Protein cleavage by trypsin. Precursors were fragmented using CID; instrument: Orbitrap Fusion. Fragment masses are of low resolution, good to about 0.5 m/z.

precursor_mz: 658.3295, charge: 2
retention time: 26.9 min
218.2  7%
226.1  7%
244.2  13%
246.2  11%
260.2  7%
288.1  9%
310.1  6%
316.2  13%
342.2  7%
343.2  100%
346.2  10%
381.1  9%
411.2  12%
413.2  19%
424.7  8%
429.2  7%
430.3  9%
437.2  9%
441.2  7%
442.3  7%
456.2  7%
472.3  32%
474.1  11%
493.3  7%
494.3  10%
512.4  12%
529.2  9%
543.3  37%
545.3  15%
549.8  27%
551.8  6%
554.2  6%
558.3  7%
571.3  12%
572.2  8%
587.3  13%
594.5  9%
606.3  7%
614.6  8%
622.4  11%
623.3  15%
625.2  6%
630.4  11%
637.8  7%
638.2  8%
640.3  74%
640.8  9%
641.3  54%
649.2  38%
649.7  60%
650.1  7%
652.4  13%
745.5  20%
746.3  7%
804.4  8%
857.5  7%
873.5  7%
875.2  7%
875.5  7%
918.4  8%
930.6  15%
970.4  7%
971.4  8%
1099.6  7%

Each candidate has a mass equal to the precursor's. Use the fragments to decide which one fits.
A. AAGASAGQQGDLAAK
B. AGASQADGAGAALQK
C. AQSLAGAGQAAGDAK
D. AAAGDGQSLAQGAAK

AAAGDGQSLAQGAAK, listed as D. The counts of b and y ions that match are 6 for A, 5 for B, 3 for C and 13 for D.

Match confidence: 99%
Marked peaks:
- 218.2: y2+ +AK
- 346.2: y4+ +GA
- 545.3: y6+ +AQ
- 745.5: y8+ +SL
- 873.5: y9+ +Q
- 437.2: y9++
- 930.6: y10+ +G
- 551.8: y12++ +GD
- 587.3: y13++ +A
- 571.3: b7+
- 970.4: b11+
- 554.2: b7-NH3+
- 640.3: b8-H2O+
- 649.7: p-H2O++
- 746.3: y8+ M+1